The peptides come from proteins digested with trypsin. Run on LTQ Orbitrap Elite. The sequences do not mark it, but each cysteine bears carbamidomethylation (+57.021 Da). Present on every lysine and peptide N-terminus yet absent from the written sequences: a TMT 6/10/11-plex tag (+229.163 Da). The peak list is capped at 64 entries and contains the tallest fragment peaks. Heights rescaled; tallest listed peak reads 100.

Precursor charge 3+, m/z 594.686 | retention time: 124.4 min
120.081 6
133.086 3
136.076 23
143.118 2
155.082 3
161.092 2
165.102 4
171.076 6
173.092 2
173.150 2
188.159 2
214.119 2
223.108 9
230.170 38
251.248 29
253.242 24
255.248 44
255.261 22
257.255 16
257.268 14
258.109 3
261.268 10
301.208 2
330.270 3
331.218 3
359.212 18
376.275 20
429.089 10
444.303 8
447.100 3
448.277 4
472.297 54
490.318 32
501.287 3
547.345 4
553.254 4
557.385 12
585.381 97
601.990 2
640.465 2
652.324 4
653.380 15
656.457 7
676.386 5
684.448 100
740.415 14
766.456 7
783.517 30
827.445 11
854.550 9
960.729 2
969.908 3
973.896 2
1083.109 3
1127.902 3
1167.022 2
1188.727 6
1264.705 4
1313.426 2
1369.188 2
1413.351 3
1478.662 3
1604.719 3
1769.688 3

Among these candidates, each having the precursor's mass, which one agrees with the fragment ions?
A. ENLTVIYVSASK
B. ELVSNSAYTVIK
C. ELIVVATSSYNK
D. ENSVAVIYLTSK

Answer: C

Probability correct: 0.99
Labelled peaks: 136.076 immonium Y | 155.082 int. AT-H2O | 173.092 int. AT | 230.170 intact tag | 331.218 a1+ | 359.212 b1+ | 376.275 y1+ | 444.303 a2+ | 472.297 b2+ | 490.318 y2+ | 557.385 a3+ | 585.381 b3+ | 653.380 y3+ | 656.457 a4+ | 684.448 b4+ | 740.415 y4+ | 783.517 b5+ | 827.445 y5+ | 854.550 b6+